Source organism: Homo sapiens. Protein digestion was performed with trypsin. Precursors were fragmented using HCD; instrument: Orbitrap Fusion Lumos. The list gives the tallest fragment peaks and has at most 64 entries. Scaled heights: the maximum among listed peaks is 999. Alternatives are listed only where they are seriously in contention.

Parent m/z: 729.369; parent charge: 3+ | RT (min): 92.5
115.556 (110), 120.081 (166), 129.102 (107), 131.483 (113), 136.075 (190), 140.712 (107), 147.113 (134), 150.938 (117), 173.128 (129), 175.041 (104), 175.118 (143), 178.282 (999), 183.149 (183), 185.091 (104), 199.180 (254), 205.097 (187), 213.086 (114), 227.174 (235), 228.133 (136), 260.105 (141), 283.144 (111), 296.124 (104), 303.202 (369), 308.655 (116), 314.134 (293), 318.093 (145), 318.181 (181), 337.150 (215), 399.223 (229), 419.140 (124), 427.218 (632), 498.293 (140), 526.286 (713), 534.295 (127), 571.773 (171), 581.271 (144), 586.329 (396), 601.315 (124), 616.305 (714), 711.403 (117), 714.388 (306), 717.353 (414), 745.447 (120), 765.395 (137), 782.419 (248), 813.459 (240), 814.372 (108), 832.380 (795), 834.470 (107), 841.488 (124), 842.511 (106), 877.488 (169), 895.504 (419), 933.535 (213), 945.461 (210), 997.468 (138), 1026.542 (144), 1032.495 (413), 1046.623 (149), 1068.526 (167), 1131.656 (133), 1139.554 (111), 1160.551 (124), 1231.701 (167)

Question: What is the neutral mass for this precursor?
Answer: Take the m/z, subtract 1.00728, multiply what remains by 3, and you get 2185.085 Da.

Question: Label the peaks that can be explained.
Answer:
y(1)	175.118
y(5)	616.305
y(5) 2+	308.655
y(6)	717.353
y(7)	832.380
y(8)	945.461
y(9)	1032.495
y(10)	1160.551
b(7)	782.419
b(8)	895.504
b(9)	1026.542
y(7)-H2O	814.372
y(10)-H2O 2+	571.773
b(3)-NH3	337.150
b(5)-NH3	581.271
b(7)-NH3	765.395
b(8)-H2O	877.488
int DTP-H2O	296.124
int DTP	314.134
int LDTP	427.218
immonium F	120.081

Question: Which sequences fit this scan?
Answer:
- QPQPFLALMQSLDTPETNR [0.99]

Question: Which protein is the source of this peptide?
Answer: Cullin-7 (CUL7, Q14999), residues 662 to 680.

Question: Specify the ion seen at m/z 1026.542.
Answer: m/z 1026.542 = b(9); the first 9 residues (QPQPFLALM), charge 1+.